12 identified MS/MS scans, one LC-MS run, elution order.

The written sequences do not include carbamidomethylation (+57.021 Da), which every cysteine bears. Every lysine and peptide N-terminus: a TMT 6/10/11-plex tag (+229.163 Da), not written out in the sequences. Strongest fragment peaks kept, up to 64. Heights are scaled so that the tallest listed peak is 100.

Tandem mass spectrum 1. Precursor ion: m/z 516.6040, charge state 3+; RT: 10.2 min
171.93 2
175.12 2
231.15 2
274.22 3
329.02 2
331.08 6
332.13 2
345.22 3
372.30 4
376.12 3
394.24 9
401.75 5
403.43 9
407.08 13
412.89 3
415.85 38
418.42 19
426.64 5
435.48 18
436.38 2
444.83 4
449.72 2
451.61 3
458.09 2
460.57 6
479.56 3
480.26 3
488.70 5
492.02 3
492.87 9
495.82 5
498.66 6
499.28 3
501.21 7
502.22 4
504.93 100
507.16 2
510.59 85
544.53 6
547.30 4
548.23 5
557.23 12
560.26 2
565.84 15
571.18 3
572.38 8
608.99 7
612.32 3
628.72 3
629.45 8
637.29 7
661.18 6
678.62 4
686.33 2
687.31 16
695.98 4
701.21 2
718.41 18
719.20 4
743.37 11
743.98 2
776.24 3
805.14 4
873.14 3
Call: ISAAGNSGNESGVR
Chance of being right: 0.99
Modified residues: only the fixed ones | Formula: C59[13C]4H107N20[15N]O24 | Mass error: -0.0 ppm | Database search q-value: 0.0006 | Protein: Interferon-induced helicase C domain-containing protein 1 (Ifih1, Q8R5F7) | Organism: Mus musculus | Residues whose order the peaks leave open: I1-A4, S11-V13
Peak assignments: {"510.59": "precursor-H2O(3+)", "415.85": "b7(2+)", "418.42": "y4", "435.48": "b8-H2O(2+)", "718.41": "y7", "687.31": "b13(2+)", "565.84": "b10(2+)", "557.23": "b10-H2O(2+) or b10-NH3(2+)", "743.37": "b6", "394.24": "y8-H2O(2+)", "403.43": "y8(2+)", "629.45": "b5", "572.38": "b4", "661.18": "y6", "488.70": "y10(2+)", "547.30": "y5", "175.12": "y1"}

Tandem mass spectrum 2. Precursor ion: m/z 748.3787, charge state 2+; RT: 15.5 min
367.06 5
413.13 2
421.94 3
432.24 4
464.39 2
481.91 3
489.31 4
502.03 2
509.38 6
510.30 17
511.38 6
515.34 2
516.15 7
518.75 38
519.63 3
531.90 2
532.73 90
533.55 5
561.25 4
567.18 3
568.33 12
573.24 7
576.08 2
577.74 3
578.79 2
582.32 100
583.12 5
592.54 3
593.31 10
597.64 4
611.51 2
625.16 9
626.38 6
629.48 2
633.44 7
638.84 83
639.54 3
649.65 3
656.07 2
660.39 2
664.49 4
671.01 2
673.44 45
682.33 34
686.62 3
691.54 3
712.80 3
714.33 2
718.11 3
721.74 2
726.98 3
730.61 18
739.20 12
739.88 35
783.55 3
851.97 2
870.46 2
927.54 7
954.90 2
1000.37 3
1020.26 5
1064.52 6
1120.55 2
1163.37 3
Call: HETWSGHVISN
Chance of being right: 0.99
Modified residues: only the fixed ones | Formula: C63[13C]4H99N18[15N]O20 | Mass error: +0.7 ppm | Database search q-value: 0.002 | Protein: Calcium-regulated heat stable protein 1 (Carhsp1, Q9CR86) | Organism: Mus musculus | Residues whose order the peaks leave open: H1-E2, T3-W4
Peak assignments: {"582.32": "b8(2+)", "532.73": "b7(2+)", "638.84": "b9(2+)", "682.33": "b10(2+)", "739.20": "precursor-H2O(2+)", "927.54": "b6", "1064.52": "b7", "432.24": "y4", "1000.37": "y9", "783.55": "b4", "870.46": "b5"}

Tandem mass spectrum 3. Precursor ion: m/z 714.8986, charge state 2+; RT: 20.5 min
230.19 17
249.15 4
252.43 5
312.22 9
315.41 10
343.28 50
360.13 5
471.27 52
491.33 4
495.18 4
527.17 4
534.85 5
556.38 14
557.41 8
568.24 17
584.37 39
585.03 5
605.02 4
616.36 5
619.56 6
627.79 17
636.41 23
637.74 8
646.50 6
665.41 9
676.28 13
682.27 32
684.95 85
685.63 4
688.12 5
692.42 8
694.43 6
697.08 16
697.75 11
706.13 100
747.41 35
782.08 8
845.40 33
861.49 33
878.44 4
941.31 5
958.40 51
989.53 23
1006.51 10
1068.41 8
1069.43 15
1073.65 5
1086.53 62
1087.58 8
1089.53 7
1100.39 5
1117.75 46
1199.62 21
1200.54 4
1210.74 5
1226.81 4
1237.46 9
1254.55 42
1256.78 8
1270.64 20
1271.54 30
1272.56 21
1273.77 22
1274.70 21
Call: LQLYNQQHR
Chance of being right: 0.99
Modified residues: only the fixed ones | Formula: C60[13C]4H102N19[15N]O17 | Mass error: -0.7 ppm | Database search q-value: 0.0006 | Residues whose order the peaks leave open: none
Peak assignments: {"706.13": "precursor-H2O(2+)", "1086.53": "y8", "471.27": "b2", "958.40": "y7", "343.28": "b1", "1117.75": "b7", "1254.55": "b8", "584.37": "b3", "747.41": "b4", "861.49": "b5", "845.40": "y6", "682.27": "y5", "989.53": "b6", "568.24": "y4", "627.79": "b8(2+)", "1069.43": "y8-NH3", "556.38": "a3", "312.22": "y2", "1087.58": "y8+i", "1068.41": "y8-H2O", "1089.53": "a7"}

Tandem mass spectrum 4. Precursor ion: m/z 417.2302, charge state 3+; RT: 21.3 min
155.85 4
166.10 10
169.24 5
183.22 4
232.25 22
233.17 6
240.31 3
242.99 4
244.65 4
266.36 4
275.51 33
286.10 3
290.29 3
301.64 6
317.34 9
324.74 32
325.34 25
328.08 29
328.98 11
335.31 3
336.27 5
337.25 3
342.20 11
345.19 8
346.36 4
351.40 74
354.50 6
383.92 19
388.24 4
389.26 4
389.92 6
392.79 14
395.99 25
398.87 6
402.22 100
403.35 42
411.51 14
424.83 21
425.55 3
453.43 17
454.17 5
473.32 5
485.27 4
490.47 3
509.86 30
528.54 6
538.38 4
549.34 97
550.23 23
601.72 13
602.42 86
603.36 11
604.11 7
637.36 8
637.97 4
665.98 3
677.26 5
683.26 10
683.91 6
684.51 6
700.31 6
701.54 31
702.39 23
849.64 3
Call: SVGEVM[Oxidation]GIGR
Chance of being right: 0.99
Modified residues: oxidation on M6 | Formula: C49[13C]4H93N14[15N]O17S | Mass error: -0.9 ppm | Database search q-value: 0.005 | Residues whose order the peaks leave open: V2-G3
Peak assignments: {"402.22": "y4", "549.34": "y5", "602.42": "b4", "351.40": "b5(2+)", "275.51": "y5(2+)", "324.74": "y6(2+)", "701.54": "b5", "509.86": "b8(2+)", "550.23": "y5+i", "232.25": "y2", "424.83": "b6(2+)", "453.43": "b7(2+)", "411.51": "precursor-H2O(3+)", "342.20": "b5-H2O(2+)", "603.36": "b4+i", "317.34": "b1", "473.32": "b3", "389.26": "y7(2+)", "538.38": "b9(2+)"}

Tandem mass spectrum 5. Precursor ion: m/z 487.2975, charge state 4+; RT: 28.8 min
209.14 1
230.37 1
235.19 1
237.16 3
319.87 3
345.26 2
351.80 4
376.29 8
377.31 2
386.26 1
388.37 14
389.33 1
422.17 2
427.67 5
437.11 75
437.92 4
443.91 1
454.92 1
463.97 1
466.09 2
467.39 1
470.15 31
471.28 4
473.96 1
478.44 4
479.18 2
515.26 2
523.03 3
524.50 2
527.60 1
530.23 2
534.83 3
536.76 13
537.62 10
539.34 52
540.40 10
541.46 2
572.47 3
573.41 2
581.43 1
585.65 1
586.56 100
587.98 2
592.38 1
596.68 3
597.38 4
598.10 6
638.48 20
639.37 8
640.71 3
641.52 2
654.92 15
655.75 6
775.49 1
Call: DKPSSVVHVYK
Chance of being right: 0.99
Modified residues: only the fixed ones | Formula: C81[13C]12H151N18[15N]3O23 | Mass error: +0.2 ppm | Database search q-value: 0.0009 | Protein: Butyrophilin-like protein 10 (Btnl10, Q9JK39) | Organism: Mus musculus | Residues whose order the peaks leave open: P3-V6
Peak assignments: {"586.56": "b7(2+)", "437.11": "b8(3+)", "539.34": "y2", "470.15": "b9(3+)", "638.48": "y3", "654.92": "b8(2+)", "388.37": "y4(2+)", "536.76": "b6(2+)", "540.40": "y2+i", "376.29": "y1", "639.37": "y3+i", "351.80": "b2(2+)", "534.83": "y10(3+)", "377.31": "y1+i"}

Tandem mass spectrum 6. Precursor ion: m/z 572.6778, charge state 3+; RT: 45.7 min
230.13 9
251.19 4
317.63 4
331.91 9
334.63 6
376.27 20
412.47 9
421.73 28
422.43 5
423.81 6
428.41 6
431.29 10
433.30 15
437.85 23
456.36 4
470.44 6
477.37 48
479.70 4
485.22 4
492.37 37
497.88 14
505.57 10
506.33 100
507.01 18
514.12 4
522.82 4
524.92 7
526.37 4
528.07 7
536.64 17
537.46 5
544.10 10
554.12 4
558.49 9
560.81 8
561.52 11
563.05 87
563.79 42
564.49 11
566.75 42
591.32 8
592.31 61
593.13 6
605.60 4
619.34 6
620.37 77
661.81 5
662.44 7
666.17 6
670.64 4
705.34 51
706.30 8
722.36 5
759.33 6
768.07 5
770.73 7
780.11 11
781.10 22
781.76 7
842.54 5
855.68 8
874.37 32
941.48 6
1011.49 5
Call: RFELVHIDTK
Chance of being right: 0.99
Modified residues: only the fixed ones | Formula: C73[13C]8H132N18[15N]2O20 | Mass error: -1.2 ppm | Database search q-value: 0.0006 | Residues whose order the peaks leave open: R1-E3
Peak assignments: {"506.33": "b6(2+)", "563.05": "b7(2+)", "620.37": "b8(2+)", "592.31": "y3", "705.34": "y4", "477.37": "y2", "566.75": "precursor-H2O(3+)", "874.37": "b5", "421.73": "y5(2+)", "437.85": "b5(2+)", "376.27": "y1", "331.91": "b3(2+)", "706.30": "y4+i", "528.07": "y7(2+)", "662.44": "b3", "593.13": "y3+i", "941.48": "y6", "1011.49": "b6", "842.54": "y5"}

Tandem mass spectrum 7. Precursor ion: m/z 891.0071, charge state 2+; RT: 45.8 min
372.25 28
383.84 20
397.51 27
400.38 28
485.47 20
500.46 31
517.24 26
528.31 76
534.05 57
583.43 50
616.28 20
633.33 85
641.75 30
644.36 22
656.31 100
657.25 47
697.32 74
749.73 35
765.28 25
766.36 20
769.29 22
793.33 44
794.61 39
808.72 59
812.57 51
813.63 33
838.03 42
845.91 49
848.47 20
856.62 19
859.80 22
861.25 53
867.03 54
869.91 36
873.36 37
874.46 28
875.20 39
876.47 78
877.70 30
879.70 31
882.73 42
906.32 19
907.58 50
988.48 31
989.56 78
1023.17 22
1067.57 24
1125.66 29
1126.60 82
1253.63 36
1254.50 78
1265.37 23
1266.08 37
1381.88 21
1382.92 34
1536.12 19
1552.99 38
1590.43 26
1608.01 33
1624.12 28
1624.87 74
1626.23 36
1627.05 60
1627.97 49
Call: GLQQHLCVVQLTR
Chance of being right: 0.99
Modified residues: only the fixed ones | Formula: C74[13C]4H134N23[15N]O21S | Mass error: +0.9 ppm | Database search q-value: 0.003 | Protein: N-alpha-acetyltransferase 25, NatB auxiliary subunit (Naa25, Q8BWZ3) | Organism: Mus musculus | Residues whose order the peaks leave open: G1-L2, C7-V8, Q10-R13
Peak assignments: {"656.31": "b4", "528.31": "b3", "583.43": "b8(2+)", "657.25": "b4+i", "793.33": "b5", "882.73": "precursor-NH3(2+)", "875.20": "y7", "1253.63": "y10", "988.48": "y8", "1125.66": "y9", "372.25": "a2", "400.38": "b2", "517.24": "y4", "765.28": "a5", "1381.88": "y11", "616.28": "y5", "906.32": "b6"}

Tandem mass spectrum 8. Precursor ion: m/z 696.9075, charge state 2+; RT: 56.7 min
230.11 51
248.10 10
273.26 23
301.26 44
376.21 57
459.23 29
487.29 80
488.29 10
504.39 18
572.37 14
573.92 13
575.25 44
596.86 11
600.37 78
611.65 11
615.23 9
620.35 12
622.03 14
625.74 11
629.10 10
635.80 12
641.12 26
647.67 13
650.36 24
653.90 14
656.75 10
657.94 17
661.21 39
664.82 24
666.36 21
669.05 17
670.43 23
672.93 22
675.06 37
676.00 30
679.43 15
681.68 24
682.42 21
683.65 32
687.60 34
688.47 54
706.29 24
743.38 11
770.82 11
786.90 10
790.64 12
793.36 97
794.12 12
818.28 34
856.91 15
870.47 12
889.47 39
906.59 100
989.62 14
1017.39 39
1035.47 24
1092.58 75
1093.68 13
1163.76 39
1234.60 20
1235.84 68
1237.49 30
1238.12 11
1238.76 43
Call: AWLSMAQK
Chance of being right: 0.99
Modified residues: only the fixed ones | Formula: C58[13C]8H107N13[15N]2O15S | Mass error: +0.3 ppm | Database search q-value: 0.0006 | Protein: Spectrin beta chain, erythrocytic (Sptb, P15508) | Organism: Mus musculus | Residues whose order the peaks leave open: none
Peak assignments: {"906.59": "y6", "793.36": "y5", "487.29": "b2", "600.37": "b3", "1092.58": "y7", "376.21": "y1", "301.26": "b1", "575.25": "y3", "1017.39": "b7", "889.47": "b6", "818.28": "b5", "459.23": "a2", "706.29": "y4", "273.26": "a1", "504.39": "y2", "572.37": "a3", "1093.68": "y7+i", "488.29": "b2+i"}

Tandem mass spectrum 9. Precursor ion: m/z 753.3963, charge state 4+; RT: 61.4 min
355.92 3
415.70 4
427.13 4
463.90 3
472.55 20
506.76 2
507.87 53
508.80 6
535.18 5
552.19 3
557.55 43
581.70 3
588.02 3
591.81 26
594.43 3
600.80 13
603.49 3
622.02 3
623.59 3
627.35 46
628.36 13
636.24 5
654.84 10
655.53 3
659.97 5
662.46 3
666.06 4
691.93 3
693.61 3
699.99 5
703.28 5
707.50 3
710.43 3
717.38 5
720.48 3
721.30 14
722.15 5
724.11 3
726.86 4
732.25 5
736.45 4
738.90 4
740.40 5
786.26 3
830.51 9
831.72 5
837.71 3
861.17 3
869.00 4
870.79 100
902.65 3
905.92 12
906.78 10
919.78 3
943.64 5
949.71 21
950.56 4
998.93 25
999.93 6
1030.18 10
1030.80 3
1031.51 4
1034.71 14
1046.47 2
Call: ETGAELLAVSAPALQGSRPGETEENVR
Chance of being right: 0.90
Modified residues: only the fixed ones | Formula: C124[13C]4H213N36[15N]O46 | Mass error: -0.3 ppm | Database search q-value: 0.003 | Protein: ATPase family gene 2 protein homolog B (Afg2b, A0A7N9VSG0) | Organism: Mus musculus | Residues whose order the peaks leave open: E1-E5, P12-R27
Peak assignments: {"870.79": "y16(2+)", "507.87": "b8(2+)", "557.55": "b9(2+)", "998.93": "y19(2+)", "949.71": "y18(2+)", "472.55": "b7(2+)", "1034.71": "y20(2+)", "721.30": "y13-H2O(2+) or y13-NH3(2+)", "600.80": "b10(2+)", "905.92": "y17(2+)", "830.51": "b6", "943.64": "b7", "717.38": "b5"}

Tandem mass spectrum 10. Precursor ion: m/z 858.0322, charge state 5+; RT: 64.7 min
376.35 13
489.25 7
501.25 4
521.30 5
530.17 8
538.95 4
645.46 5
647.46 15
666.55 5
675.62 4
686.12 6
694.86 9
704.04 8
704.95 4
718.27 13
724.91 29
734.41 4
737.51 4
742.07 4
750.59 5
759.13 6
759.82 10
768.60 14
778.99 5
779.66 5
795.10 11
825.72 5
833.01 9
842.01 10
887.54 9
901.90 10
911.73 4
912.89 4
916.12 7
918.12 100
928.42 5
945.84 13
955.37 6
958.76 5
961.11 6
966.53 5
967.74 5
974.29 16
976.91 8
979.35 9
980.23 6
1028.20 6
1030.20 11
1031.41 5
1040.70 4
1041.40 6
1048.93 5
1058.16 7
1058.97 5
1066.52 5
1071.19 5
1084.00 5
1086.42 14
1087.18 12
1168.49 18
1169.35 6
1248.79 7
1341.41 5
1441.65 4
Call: SGGASEPLLPHQPSLETQLYCGQAEGGSEGPSTSGTLK
Chance of being right: 0.90
Modified residues: only the fixed ones | Formula: C177[13C]8H295N47[15N]2O65S | Mass error: +0.7 ppm | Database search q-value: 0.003 | Protein: Band 3 anion transport protein (Slc4a1, P04919) | Organism: Mus musculus | Residues whose order the peaks leave open: S1-E6, P7-L8, L9-Q18, C21-A24, G26-E29, G30-T33, G35-T36
Peak assignments: {"918.12": "b24(3+)", "1168.49": "b20(2+)", "647.46": "y4", "768.60": "y14(2+)", "1086.42": "b19(2+)", "718.27": "b6", "376.35": "y1", "1030.20": "b18(2+)", "976.91": "y18(2+)", "704.04": "y13(2+)", "1058.16": "y19(2+)", "489.25": "y2", "928.42": "b8", "538.95": "y9(2+)", "734.41": "y5"}

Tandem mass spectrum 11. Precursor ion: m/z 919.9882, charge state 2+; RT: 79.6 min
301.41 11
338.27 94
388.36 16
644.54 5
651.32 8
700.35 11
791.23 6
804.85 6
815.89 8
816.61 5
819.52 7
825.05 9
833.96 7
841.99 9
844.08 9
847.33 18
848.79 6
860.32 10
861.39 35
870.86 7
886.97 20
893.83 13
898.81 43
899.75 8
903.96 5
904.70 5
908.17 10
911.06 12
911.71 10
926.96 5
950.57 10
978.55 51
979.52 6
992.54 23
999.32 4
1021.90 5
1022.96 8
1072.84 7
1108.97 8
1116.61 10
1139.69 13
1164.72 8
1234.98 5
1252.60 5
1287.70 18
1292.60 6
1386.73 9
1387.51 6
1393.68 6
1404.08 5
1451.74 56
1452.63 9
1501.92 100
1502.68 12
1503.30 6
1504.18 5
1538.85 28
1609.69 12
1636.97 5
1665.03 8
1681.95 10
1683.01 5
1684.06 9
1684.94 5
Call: ASPSQFMPLVVDYR
Chance of being right: 0.99
Modified residues: only the fixed ones | Formula: C81[13C]4H132N19[15N]O23S | Mass error: +1.0 ppm | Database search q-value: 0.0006 | Protein: Polyribonucleotide nucleotidyltransferase 1, mitochondrial (Pnpt1, Q8K1R3) | Organism: Mus musculus | Residues whose order the peaks leave open: P3-Q5, P8-L9
Peak assignments: {"1501.92": "b12", "338.27": "y2", "1451.74": "y12", "978.55": "b7", "861.39": "y7", "1538.85": "y13", "992.54": "y8", "847.33": "b6", "1287.70": "b10", "388.36": "b2", "1139.69": "y9", "911.06": "precursor-H2O(2+)", "301.41": "b1", "700.35": "b5", "950.57": "a7", "1386.73": "b11", "1452.63": "y12+i", "1665.03": "b13", "651.32": "y5", "819.52": "a6", "979.52": "b7+i", "1636.97": "a13"}

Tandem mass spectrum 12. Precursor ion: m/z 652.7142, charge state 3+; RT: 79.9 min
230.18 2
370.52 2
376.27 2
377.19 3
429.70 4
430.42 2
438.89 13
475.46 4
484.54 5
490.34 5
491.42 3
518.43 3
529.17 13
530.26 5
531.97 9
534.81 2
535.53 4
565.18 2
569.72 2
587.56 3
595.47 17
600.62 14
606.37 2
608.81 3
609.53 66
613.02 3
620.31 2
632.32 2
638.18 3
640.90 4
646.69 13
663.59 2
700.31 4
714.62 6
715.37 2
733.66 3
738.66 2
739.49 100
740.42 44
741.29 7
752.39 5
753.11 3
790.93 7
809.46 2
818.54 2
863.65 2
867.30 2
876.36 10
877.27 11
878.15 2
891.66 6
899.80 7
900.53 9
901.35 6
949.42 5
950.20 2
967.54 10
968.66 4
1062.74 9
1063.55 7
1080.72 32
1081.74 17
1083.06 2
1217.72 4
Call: FLYVGGTLHPLPSGLR
Chance of being right: 0.99
Modified residues: only the fixed ones | Formula: C90[13C]4H147N22[15N]O22 | Mass error: +0.6 ppm | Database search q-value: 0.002 | Protein: Protoporphyrinogen oxidase (Ppox, P51175) | Organism: Mus musculus | Residues whose order the peaks leave open: Y3-V4, G6-T7, P10-L11, P12-L15
Peak assignments: {"739.49": "y7", "609.53": "b9(2+)", "740.42": "y7+i", "1080.72": "b8", "1081.74": "b8+i", "600.62": "b9-H2O(2+)", "529.17": "y5", "438.89": "y8(2+)", "646.69": "precursor-H2O(3+)", "876.36": "y8", "967.54": "b7", "531.97": "b8-H2O(2+)", "1062.74": "b8-H2O", "1063.55": "b8-H2O+i", "714.62": "b11(2+)", "891.66": "b15(2+)", "752.39": "b4", "490.34": "b2", "530.26": "y5+i", "968.66": "b7+i", "1217.72": "b9", "377.19": "b1", "809.46": "b5"}

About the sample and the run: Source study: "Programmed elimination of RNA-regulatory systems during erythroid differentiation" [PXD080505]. The study's record names Homo sapiens and Mus musculus. Sample conditions: material: sorted blood reticulocytes; method: TMT multiplexed, SPS-MS3 with FAIMS; fraction: BPRP fraction 12. Enzyme: trypsin. Acquired with CID fragmentation. Low-resolution MS/MS; allow 0.5 m/z on fragment masses.